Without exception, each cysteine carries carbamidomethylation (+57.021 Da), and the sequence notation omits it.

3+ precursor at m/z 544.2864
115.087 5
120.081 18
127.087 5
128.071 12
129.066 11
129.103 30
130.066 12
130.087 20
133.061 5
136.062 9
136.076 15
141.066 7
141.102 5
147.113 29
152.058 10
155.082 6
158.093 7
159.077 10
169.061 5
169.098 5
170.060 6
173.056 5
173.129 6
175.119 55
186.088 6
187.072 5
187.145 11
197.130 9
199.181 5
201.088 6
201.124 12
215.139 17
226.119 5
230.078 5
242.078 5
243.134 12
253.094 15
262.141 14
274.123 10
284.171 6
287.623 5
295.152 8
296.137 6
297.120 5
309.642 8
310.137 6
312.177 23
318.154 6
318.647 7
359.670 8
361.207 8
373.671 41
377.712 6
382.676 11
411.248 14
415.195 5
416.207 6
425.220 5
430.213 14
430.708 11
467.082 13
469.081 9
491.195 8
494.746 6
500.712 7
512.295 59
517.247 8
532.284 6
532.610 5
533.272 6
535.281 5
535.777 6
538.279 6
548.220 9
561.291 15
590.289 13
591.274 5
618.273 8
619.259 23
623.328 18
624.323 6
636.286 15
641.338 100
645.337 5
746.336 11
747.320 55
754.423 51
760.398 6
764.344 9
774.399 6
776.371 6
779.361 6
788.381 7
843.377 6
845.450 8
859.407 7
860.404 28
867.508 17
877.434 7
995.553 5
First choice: QGQGHGAQLLETVHR
Certainty: 99%
Mods: none; Precursor mass error: +2.3 ppm; Matched intensity: 58%; Bond coverage: 9 of 14; Protein: Histone acetyltransferase type B catalytic subunit (HAT1, O14929); Observed mass: 1629.837 Da; Cleavage: one end was not made by the enzyme
Identified fragments: {"129.07": "int GA", "158.09": "a2", "169.06": "b2-17", "173.13": "int TV-28", "175.12": "y1", "186.09": "b2", "201.12": "int TV", "215.14": "int LE-28", "243.13": "int LE", "274.12": "b6-18^2", "295.15": "y2-17", "296.14": "b3-18", "297.12": "b3-17", "309.64": "b7-18^2", "310.14": "b7-17^2", "312.18": "y2", "318.65": "b7^2", "373.67": "b8-18^2", "377.71": "y6^2", "382.68": "b8^2", "411.25": "y3", "430.21": "b9-18^2", "430.71": "b9-17^2", "512.30": "y4", "538.28": "parent-18^3", "548.22": "b6-17", "618.27": "b7-18", "619.26": "b7-17", "623.33": "y5-18", "636.29": "b7", "641.34": "y5", "746.34": "b8-18", "747.32": "b8-17", "754.42": "y6", "764.34": "b8", "860.40": "b9-17", "867.51": "y7", "877.43": "b9"}

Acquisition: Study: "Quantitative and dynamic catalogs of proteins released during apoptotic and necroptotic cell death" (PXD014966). In terms of species, the sample is from Homo sapiens. The sample: time: 3 h; method: label-free. Proteolysis: trypsin. How were the ions fragmented? By HCD.